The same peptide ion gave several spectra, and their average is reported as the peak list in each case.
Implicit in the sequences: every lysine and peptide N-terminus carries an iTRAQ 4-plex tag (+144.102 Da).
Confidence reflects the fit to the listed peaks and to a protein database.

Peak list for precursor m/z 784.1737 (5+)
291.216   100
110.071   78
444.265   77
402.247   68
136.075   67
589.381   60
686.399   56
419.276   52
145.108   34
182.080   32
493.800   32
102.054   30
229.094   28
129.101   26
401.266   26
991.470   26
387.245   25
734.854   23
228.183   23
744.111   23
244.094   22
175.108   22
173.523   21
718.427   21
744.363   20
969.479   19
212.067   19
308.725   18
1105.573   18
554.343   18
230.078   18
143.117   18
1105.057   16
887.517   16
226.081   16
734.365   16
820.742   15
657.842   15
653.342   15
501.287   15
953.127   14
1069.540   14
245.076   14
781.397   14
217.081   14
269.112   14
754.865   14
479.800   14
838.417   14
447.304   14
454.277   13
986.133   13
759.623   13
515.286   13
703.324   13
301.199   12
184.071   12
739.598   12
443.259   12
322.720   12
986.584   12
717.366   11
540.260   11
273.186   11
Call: KQVENVPDDKMYEEAHGGVS(+79.97)NDDEEGIQK [80%]; or KQVENVPDDKMY(+79.97)EEAHGGVSNDDEEGIQK [5%]
These differ only in where the modification sits.
Annotation, taking the likeliest candidate:
291.216  y1
419.276  y2
589.381  y4
718.427  y5
273.186  b2 2+
322.720  b3 2+
387.245  b4 2+
887.517  b5
444.265  b5 2+
986.584  b6
493.800  b6 2+
1069.540  b14 2+
1105.057  b15 2+
820.742  b18 3+
401.266  y2-H2O
402.247  y2-NH3
217.081  internal DE-CO
226.081  internal EN-H2O
230.078  internal ND
244.094  internal EN
245.076  internal DE
102.054  imm. E
110.071  imm. H
136.075  imm. Y
145.108  tag ion
1105.573  b15 2+ iso1

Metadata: The sample analysed here came from Plasmodium falciparum. Peptides were fragmented with HCD.